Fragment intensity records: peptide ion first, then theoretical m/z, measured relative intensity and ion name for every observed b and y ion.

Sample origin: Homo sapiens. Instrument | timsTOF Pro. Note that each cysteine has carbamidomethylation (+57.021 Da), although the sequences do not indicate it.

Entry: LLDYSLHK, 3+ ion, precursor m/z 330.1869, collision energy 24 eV
1. 284.172(999) "y2"
2. 342.202(285) "b3"
3. 397.256(689) "y3"
4. 484.288(478) "y4"
5. 647.351(211) "y5"
6. 762.378(410) "y6"

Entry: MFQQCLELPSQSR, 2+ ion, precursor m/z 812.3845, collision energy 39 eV
1. 262.151(333) "y2"
2. 390.210(555) "y3"
3. 407.175(405) "b3"
4. 477.242(183) "y4"
5. 535.233(300) "b4"
6. 574.294(999) "y5"
7. 687.378(751) "y6"
8. 695.264(359) "b5"
9. 816.421(366) "y7"
10. 929.505(470) "y8"
11. 937.391(144) "b7"
12. 1050.475(281) "b8"
13. 1089.536(418) "y9"
14. 1234.559(144) "b10"

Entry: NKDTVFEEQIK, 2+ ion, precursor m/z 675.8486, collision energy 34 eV
1. 243.145(639) "b2"
2. 260.197(140) "y2"
3. 358.172(829) "b3"
4. 388.255(490) "y3"
5. 459.220(999) "b4"
6. 517.298(519) "y4"
7. 558.288(500) "b5"
8. 646.341(889) "y5"
9. 705.357(380) "b6"
10. 793.409(769) "y6"
11. 834.399(290) "b7"
12. 892.477(410) "y7"
13. 963.442(759) "b8"
14. 993.525(749) "y8"
15. 1091.500(330) "b9"
16. 1108.552(220) "y9"